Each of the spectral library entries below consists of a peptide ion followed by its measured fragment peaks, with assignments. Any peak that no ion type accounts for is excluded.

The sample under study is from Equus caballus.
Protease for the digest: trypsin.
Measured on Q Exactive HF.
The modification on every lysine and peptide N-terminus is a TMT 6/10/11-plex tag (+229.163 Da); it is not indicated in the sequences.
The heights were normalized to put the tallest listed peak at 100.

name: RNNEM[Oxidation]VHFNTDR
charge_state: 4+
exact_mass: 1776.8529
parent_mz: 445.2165
110.072 100.0 imm(H)
120.081 58.4 imm(F)
175.119 27.4 y1
505.236 27.4 y4
372.203 24.0 b4 2+
652.304 23.8 y5
391.193 10.9 y3
488.209 9.6 y4-NH3
230.170 7.8 tag ion
826.435 6.6 b5-CH4SO
395.185 5.1 y6 2+
925.506 5.1 b6-CH4SO
307.682 4.6 b3 2+
158.092 4.6 y1-NH3
273.119 4.1 y2-NH3
290.146 3.9 y2
112.087 3.6 imm(R-NH3)
789.363 3.5 y6
743.398 3.4 b4
495.255 2.9 b6 2+
597.330 2.7 b3-NH3
374.167 2.7 y3-NH3
429.221 2.7 p-CH4SO 4+
216.098 2.2 int NT
483.287 2.1 b2-NH3
262.118 2.1 int FN
635.277 2.1 y5-NH3
217.082 1.9 int TD
726.372 1.8 b4-NH3
487.224 1.7 y4-H2O
257.139 1.6 int HF-CO
429.471 1.6 p-CH4SO 4+ isotope
890.435 1.6 b5
563.783 1.5 b7 2+
285.133 1.5 int HF
272.134 1.4 y2-H2O
318.143 1.4 y5-NH3 2+
363.690 1.3 b4-NH3 2+
188.103 1.2 int NT-CO
Confidence in the match: secure